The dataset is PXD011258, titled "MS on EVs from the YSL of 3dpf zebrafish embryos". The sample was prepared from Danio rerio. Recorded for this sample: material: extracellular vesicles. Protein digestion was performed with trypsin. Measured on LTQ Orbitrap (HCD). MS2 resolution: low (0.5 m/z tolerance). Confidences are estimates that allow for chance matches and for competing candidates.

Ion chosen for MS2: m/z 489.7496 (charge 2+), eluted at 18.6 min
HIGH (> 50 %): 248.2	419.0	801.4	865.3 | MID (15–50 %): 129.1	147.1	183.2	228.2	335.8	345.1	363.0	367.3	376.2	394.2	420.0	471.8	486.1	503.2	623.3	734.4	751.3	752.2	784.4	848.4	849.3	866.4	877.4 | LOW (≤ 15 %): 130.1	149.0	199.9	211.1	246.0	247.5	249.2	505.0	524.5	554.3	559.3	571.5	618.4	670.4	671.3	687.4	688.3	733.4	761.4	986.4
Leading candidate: INQM[Oxidation]LDTK
ID confidence: 0.99
PTMs: oxidation on M4
Molecular formula: C40H71N11O15S
Theoretical neutral mass: 977.4852 Da
Matched intensity: 51%
Bond coverage: 7 of 7
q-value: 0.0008
Residues the ladder does not order: none
What each peak is: 129.1 y1-H2O, 147.1 y1, 211.1 b2-NH3, 228.2 b2, 248.2 y2, 345.1 y3-H2O, 363.0 y3, 376.2 y6++, 486.1 b4-NH3, 503.2 b4, 623.3 y5, 733.4 y6-H2O, 734.4 y6-NH3, 751.3 y6, 848.4 y7-NH3, 865.3 y7, 866.4 y7 iso1